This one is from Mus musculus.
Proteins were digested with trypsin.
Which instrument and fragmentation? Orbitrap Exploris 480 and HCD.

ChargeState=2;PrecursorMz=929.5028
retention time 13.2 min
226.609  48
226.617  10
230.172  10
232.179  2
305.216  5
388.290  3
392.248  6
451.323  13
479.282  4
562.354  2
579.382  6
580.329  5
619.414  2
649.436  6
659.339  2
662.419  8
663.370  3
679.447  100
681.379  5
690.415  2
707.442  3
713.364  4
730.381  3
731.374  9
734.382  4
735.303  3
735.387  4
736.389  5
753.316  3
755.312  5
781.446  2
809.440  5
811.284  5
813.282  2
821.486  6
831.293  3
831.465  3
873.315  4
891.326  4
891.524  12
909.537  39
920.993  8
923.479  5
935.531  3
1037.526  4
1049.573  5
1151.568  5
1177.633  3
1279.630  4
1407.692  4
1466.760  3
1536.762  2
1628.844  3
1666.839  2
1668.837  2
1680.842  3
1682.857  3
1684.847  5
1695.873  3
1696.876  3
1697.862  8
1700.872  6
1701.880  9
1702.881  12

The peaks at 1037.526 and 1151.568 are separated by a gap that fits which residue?
Gap 114.042: asparagine (N), residue mass 114.043.

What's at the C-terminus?
That is lysine (K).

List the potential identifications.
* (+304.21)-SSTTQNNNQQK(+304.21) - firm, 99%

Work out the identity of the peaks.
305.22	tag ion
392.25	b1+
451.32	y1+
479.28	b2+
562.35	y2-NH3+
579.38	y2+
580.33	b3+
663.37	b4-H2O+
681.38	b4+
690.42	y3-NH3+
707.44	y3+
781.45	a5+
809.44	b5+
821.49	y4+
920.99	precursor-NH3++
923.48	b6+
935.53	y5+
1037.53	b7+
1049.57	y6+
1151.57	b8+
1177.63	y7+
1279.63	b9+
1407.69	b10+
1466.76	y10+

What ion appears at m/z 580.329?
The ion observed at m/z 580.329 is b3+. It represents the first 3 residues (SST), charge 1+.

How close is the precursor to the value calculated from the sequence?
A theoretical m/z of 929.4992 puts the error at +3.9 ppm.

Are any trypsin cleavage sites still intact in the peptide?
No missed cleavages.

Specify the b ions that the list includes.
b1, b2, b3, b4, b5, b6, b7, b8, b9 and b10.